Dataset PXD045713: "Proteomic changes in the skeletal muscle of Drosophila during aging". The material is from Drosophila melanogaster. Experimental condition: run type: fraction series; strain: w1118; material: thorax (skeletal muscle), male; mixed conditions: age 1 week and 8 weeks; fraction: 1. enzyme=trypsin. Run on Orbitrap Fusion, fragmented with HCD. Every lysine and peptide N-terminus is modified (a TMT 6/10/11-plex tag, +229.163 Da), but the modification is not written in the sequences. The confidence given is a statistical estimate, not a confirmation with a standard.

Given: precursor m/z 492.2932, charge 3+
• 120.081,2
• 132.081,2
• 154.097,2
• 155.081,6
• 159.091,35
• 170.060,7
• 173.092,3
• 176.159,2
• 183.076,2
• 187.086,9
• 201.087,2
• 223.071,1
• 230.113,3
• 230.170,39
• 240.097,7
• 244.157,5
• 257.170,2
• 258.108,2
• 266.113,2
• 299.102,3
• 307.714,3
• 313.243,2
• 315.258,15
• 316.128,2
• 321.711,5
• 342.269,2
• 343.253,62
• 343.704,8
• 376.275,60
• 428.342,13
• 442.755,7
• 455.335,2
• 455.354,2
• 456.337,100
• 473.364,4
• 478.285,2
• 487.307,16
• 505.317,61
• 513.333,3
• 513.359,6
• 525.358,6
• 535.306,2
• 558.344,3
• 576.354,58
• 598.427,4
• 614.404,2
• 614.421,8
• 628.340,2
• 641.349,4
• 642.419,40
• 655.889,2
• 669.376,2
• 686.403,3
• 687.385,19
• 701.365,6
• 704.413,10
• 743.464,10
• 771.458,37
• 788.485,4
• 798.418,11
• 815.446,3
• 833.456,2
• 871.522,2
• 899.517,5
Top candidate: LIWEQAEK, confident
Calculated monoisotopic mass: 1473.8597 Da; Intensity explained: 84%; Bond coverage: 7 of 7; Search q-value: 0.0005; Protein match: GH08048p (Dmel\CG1774, Q9V9W4)
Explained peaks: {"y1": 376.28, "y2": 505.32, "y3": 576.35, "y4": 704.41, "y5": 833.46, "b1": 343.25, "b2": 456.34, "b3": 642.42, "b4": 771.46, "b5": 899.52, "y2-H2O": 487.31, "y2-H2O(2+)": 244.16, "y3-H2O": 558.34, "y4-H2O": 686.40, "y4-NH3": 687.39, "y4-H2O(2+)": 343.70, "y5-H2O": 815.45, "a1": 315.26, "a2": 428.34, "a3": 614.42, "a4": 743.46, "a5": 871.52, "internal AE-CO": 173.09, "internal AE-H2O": 183.08, "internal AE": 201.09, "internal EQ-CO": 230.11, "internal EQ-H2O": 240.10, "internal EQ": 258.11, "internal WE": 316.13, "Imm-W": 159.09, "cleaved tag": 230.17}